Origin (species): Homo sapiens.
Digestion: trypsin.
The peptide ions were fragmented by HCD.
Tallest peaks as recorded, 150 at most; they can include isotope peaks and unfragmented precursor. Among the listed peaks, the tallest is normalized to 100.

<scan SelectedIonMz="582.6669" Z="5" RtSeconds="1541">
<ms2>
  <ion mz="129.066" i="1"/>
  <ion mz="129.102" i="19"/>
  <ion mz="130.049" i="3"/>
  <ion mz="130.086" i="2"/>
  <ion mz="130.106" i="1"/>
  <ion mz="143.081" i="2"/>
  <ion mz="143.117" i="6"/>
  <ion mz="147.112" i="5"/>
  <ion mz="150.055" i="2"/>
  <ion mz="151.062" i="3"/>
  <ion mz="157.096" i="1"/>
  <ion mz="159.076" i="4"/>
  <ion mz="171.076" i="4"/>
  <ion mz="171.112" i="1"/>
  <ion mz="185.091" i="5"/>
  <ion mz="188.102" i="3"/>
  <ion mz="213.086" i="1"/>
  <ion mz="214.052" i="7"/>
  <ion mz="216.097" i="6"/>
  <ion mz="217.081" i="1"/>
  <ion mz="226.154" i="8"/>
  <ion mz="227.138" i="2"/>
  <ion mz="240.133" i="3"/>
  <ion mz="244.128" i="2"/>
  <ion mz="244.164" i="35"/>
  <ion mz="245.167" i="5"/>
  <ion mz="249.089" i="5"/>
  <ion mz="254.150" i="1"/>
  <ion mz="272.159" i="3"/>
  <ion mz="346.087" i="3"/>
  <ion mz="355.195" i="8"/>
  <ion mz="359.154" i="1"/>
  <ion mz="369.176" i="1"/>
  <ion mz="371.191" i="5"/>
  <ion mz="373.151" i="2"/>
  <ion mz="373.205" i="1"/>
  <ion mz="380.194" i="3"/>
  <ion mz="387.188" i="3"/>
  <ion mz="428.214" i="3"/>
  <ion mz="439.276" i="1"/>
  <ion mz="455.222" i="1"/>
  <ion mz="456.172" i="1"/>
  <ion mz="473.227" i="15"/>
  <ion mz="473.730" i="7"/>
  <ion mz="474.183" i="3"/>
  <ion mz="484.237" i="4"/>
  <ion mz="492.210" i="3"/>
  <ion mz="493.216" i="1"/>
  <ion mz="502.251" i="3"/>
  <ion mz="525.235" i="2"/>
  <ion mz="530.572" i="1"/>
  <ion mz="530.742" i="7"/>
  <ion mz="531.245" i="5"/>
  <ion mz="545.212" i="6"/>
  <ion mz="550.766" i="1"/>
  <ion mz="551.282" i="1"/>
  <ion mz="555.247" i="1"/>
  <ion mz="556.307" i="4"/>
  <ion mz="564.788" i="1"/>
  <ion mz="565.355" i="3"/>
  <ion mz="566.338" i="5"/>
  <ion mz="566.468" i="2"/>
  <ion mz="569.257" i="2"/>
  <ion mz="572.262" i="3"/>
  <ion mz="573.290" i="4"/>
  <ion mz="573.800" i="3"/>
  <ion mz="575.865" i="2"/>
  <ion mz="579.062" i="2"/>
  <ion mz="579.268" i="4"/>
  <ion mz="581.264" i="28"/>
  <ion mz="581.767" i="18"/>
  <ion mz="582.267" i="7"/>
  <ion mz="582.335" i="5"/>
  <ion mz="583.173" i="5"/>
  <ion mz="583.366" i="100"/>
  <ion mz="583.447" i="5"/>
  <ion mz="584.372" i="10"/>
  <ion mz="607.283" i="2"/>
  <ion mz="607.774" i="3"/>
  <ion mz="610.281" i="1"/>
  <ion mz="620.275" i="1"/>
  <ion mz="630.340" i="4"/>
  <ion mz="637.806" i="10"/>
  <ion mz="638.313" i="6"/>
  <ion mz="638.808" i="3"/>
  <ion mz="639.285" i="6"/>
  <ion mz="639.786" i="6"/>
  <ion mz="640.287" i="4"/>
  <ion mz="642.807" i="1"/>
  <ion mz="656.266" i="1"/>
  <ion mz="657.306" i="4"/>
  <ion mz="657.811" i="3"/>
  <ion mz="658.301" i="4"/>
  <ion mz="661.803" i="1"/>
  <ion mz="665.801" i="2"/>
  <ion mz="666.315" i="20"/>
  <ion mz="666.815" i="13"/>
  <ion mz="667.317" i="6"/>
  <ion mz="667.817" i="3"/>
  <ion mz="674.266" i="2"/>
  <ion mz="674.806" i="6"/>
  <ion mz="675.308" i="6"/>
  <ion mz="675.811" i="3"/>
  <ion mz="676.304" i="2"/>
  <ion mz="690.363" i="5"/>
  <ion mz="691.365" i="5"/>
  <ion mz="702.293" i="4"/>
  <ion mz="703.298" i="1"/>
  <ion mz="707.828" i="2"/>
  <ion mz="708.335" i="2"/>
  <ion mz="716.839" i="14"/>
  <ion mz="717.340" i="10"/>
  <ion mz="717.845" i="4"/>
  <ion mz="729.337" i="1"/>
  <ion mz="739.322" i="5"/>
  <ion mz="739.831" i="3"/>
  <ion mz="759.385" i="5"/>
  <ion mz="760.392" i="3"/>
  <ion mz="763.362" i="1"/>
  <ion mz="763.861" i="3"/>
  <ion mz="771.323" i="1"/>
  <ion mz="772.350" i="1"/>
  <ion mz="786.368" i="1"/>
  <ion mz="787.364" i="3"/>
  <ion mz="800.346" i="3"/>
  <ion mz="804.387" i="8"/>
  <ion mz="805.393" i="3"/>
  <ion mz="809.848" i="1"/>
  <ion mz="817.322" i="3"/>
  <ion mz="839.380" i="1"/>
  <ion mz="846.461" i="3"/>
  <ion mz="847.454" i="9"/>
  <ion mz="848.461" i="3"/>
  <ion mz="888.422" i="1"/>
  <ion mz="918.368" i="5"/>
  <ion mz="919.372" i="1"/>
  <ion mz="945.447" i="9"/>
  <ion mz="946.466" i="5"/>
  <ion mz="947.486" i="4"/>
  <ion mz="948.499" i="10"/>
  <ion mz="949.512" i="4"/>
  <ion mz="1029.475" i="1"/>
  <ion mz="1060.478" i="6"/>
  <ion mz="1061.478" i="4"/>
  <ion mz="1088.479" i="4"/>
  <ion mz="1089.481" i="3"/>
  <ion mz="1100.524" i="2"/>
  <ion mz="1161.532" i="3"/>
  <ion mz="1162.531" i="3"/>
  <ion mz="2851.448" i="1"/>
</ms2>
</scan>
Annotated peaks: 147.11 is y1, 244.16 is y2, 373.21 is y3, 502.25 is y4, 630.34 is y5, 759.39 is y6, 380.19 is y6^2+, 888.42 is y7, 945.45 is y8, 473.23 is y8^2+, 1060.48 is y9, 530.74 is y9^2+, 1161.53 is y10, 637.81 is y11^2+, 666.32 is y12^2+, 716.84 is y13^2+, 249.09 is b2, 492.21 is b4, 620.28 is b5, 804.39 is b7, 1162.53 is b10, 639.29 is b11^2+, 674.81 is b12^2+, 739.32 is b13^2+, 129.10 is y1-18, 130.09 is y1-17, 226.15 is y2-18, 227.14 is y2-17, 355.20 is y3-18, 484.24 is y4-18, 371.19 is y6-18^2+, 572.26 is y10-18^2+, 657.31 is y12-18^2+, 707.83 is y13-18^2+, 772.35 is y14-18^2+, 185.09 is b2-64, 428.21 is b4-64, 786.37 is b7-18, 787.36 is b7-17, 665.80 is b12-18^2+, 809.85 is b15-17^2+, 579.06 is prec-18^5+, 579.27 is prec-17^5+, 143.12 is internal GL-28, 159.08 is internal TG, 171.11 is internal GL, 217.08 is internal TD, 244.13 is internal KD, 254.15 is internal TGL-18, 272.16 is internal TGL, 346.09 is internal DDD, 359.15 is internal KDD, 369.18 is internal EEK-18, 387.19 is internal EEK, 474.18 is internal KDDD, 130.11 is y1-18 13C, 245.17 is y2 13C, 473.73 is y8^2+ 13C, 493.22 is b4 13C, 531.25 is y9^2+ 13C, 638.31 is y11^2+ 13C, 639.79 is b11^2+ 13C, 640.29 is b11^2+ 13C2, 657.81 is y12-18^2+ 13C, 666.82 is y12^2+ 13C, 667.32 is y12^2+ 13C2, 667.82 is y12^2+ 13C3, 675.31 is b12^2+ 13C, 675.81 is b12^2+ 13C2, 708.34 is y13-18^2+ 13C, 717.34 is y13^2+ 13C, 717.85 is y13^2+ 13C2, 760.39 is y6 13C, 805.39 is b7 13C, 1061.48 is y9 13C
Rank 1: TM(+15.99)KDQALKDDDAETGLTDGEEKEEPK
Conf.: high
Modifications: oxidation on M2; Chemical formula: C118H193N31O52S; Error: -5.2 ppm; Cleavages seen: 20 of 25; Protein: Synaptotagmin-1 (SYT1, P21579); Location: 113-138; Taxon: Homo sapiens; Order not fixed by the main ion series: T1-M2, K3-D4, A6-L7, K8-D10